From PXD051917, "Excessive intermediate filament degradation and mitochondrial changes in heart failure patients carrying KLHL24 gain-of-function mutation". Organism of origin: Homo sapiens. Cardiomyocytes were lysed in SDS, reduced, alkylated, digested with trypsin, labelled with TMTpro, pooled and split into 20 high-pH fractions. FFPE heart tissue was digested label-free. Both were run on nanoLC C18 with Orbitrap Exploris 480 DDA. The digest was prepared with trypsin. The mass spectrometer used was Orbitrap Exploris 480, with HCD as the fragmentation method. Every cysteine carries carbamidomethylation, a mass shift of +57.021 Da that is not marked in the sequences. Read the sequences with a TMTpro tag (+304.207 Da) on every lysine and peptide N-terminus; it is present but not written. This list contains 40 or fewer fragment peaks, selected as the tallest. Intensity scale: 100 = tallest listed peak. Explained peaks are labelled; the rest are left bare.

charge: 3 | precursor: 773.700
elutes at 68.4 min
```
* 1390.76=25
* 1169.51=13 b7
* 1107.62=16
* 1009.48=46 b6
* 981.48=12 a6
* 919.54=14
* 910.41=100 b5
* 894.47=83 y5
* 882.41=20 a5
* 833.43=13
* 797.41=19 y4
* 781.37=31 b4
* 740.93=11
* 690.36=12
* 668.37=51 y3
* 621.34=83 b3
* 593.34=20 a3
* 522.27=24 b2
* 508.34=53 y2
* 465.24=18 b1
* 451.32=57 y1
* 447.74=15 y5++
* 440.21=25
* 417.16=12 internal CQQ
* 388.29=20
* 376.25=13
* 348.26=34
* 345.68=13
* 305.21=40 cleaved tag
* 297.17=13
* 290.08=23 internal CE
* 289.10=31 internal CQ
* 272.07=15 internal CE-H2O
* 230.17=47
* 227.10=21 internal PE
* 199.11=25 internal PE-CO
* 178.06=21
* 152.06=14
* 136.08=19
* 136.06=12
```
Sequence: CGVCEVCQQPECGK
Estimated confidence: almost certain
Formula: C81[13C]14H157N23[15N]4O31S4; Calculated monoisotopic mass: 2318.0773 Da; Matched intensity: 72%; Backbone bonds with an ion: 12 of 13; Source protein: DNA (cytosine-5)-methyltransferase 1 (DNMT1, P26358); Species: Homo sapiens; Observed mass: 2318.078 Da; Order not shown by the fragments: none